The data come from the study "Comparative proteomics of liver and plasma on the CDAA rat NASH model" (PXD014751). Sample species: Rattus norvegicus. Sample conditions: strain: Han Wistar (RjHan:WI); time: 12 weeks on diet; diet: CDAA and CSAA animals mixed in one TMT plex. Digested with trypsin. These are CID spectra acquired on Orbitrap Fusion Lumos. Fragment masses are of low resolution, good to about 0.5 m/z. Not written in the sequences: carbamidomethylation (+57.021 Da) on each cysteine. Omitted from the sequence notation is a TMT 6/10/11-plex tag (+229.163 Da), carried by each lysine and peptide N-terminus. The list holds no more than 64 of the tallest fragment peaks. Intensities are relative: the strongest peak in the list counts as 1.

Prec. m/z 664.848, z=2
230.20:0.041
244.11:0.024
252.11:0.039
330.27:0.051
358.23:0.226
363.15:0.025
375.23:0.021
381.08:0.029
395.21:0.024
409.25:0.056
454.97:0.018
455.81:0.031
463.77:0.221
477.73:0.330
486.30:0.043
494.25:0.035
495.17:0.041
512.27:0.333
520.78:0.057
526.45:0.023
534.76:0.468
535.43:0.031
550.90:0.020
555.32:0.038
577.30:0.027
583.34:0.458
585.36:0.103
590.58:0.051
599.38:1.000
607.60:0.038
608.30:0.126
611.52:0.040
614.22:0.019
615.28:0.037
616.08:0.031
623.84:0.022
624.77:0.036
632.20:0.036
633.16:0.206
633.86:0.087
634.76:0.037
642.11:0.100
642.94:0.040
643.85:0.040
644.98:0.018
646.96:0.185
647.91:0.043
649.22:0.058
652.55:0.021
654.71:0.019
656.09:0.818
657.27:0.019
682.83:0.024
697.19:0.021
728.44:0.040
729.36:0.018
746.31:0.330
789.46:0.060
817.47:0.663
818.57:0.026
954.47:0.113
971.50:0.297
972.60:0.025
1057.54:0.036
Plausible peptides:
#1 QPQPHHNEL	near certain, 99%
Chemical formula: C55[13C]4H90N17[15N]O17 | Share of listed intensity explained: 73% | Bonds covered: 7 of 8 | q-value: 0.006 | Neutral mass: 1327.681 Da | Order taken from the database: P2-Q3
Assigned peaks: 330.27 (a1), 358.23 (b1), 375.23 (y3), 477.73 (b6^2+), 486.30 (y8^2+), 494.25 (y4-H2O), 495.17 (y4-NH3), 512.27 (y4), 534.76 (b7^2+), 555.32 (a3), 583.34 (b3), 599.38 (b8^2+), 632.20 (y5-NH3), 649.22 (y5), 656.09 (p-H2O^2+), 728.44 (y6-H2O), 746.31 (y6), 789.46 (a5), 817.47 (b5), 818.57 (b5 isotope), 954.47 (b6), 971.50 (y8), 972.60 (y8 isotope)